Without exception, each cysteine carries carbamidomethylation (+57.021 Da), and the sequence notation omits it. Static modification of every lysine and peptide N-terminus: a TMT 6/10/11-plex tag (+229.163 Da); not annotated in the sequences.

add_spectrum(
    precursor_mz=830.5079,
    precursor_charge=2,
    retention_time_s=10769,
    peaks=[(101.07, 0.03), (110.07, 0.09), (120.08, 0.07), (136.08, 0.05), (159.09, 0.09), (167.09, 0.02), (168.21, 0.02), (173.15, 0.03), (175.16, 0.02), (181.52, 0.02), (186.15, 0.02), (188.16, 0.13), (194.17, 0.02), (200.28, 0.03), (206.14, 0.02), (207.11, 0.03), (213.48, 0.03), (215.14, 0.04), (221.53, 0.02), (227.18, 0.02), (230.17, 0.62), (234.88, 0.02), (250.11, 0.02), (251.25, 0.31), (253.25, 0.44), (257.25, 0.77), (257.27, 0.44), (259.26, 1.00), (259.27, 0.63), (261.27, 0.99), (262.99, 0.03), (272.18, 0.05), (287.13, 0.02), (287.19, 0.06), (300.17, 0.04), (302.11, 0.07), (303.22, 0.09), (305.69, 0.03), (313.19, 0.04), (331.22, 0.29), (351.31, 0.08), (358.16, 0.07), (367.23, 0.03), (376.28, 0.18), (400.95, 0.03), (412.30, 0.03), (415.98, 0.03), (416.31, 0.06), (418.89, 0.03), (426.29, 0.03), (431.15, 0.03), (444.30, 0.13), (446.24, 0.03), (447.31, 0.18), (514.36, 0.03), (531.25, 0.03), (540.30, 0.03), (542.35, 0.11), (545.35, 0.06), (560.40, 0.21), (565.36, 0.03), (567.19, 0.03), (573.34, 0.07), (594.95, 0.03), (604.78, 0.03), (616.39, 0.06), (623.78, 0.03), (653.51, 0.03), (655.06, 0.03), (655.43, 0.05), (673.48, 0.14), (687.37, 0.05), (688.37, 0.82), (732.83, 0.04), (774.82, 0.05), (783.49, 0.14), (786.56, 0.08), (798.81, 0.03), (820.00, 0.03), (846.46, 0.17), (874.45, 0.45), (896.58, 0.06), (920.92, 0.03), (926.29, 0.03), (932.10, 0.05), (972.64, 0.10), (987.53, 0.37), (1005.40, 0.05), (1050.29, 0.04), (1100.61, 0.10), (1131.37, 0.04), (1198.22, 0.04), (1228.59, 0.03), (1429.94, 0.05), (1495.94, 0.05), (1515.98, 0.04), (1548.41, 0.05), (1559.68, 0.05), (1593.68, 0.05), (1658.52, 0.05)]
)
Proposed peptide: TIEDWIILAK
Probability correct: 0.99
Modifications: only the fixed ones
Theoretical neutral mass: 1659.0013 Da
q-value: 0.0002
Marked peaks:
* 159.09 = W immonium
* 230.17 = whole tag
* 303.22 = a1
* 331.22 = b1
* 358.16 = int IED
* 376.28 = y1
* 416.31 = a2
* 426.29 = b2-18
* 431.15 = int EDW
* 444.30 = b2
* 447.31 = y2
* 545.35 = a3
* 560.40 = y3
* 573.34 = b3
* 673.48 = y4
* 688.37 = b4
* 786.56 = y5
* 846.46 = a5
* 874.45 = b5
* 972.64 = y6
* 987.53 = b6
* 1100.61 = b7

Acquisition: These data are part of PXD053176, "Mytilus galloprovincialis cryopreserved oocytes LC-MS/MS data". The sample analysed here came from Mytilus galloprovincialis. Sample conditions: material: oocytes; multiplexed conditions: seawater control, DMSO 1.5 M, ethylene glycol 1.5 M, each cryoprotectant with flash freezing or monitored slow freezing; fraction: 7. Proteolysis: trypsin. MS/MS acquired on LTQ Orbitrap Elite.